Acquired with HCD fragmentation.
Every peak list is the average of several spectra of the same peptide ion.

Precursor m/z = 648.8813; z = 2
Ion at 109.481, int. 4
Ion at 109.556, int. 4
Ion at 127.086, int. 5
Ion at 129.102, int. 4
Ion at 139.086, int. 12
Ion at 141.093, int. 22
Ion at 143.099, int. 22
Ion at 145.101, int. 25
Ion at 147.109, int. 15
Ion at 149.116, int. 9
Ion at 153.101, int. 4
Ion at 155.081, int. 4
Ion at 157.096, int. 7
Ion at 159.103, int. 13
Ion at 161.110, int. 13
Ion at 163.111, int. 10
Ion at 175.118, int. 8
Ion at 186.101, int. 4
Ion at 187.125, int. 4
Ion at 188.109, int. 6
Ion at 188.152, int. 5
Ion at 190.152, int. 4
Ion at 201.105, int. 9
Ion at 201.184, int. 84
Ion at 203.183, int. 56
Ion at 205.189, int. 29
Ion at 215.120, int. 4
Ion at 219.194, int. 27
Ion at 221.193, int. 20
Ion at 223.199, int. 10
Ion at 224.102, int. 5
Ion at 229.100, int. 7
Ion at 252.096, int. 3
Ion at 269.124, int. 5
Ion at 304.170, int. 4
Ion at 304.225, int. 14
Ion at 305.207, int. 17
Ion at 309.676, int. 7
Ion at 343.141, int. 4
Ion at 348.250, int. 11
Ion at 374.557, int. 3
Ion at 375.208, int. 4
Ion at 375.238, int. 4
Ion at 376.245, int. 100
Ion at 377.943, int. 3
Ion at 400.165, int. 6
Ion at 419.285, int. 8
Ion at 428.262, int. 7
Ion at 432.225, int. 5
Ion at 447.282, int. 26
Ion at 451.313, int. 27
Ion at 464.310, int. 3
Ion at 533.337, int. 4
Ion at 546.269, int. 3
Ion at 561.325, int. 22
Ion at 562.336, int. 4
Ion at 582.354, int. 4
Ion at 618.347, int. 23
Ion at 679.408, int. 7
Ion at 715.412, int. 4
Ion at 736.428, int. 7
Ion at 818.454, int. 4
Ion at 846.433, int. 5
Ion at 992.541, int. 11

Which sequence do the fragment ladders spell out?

The precursor ion at m/z 648.8813 carries charge 2+, so its neutral mass is 1295.748 Da.

The y series is read from the C-terminus and starts from water plus a proton (19.018):
y1 451.313: +432.295 = K(+304.21)
y2 582.354: +131.041 = M
y3 679.408: +97.054 = P
y4 736.428: +57.020 = G
Subtract the last y ion from the whole peptide (MH+): 560.33 = possibly Q + Q, after taking off the terminal +304.21

b ladder (N-terminus first), start = proton (1.007):
b1 376.245: +375.238 = A with the terminal +304.21
b2 447.282: +71.037 = A
b3 561.325: +114.043 = N
b4 618.347: +57.022 = G
b5 715.412: +97.065 = P
b6 846.433: +131.021 = M
How far from the last b ion to MH+ minus water? 432.31 = K(+304.21)

The match is the peptide [iTRAQ8plex]-AANGPMK[iTRAQ8plex]. Its calculated mass is 1295.748 Da.

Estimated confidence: firm, 99%
Fragment assignments:
269.124  internal NGP
305.207  whole tag
348.250  a1
376.245  b1
400.165  internal NGPM
419.285  a2
447.282  b2
451.313  y1
533.337  a3
561.325  b3
562.336  b3 iso1
582.354  y2
618.347  b4
679.408  y3
715.412  b5
736.428  y4
818.454  a6
846.433  b6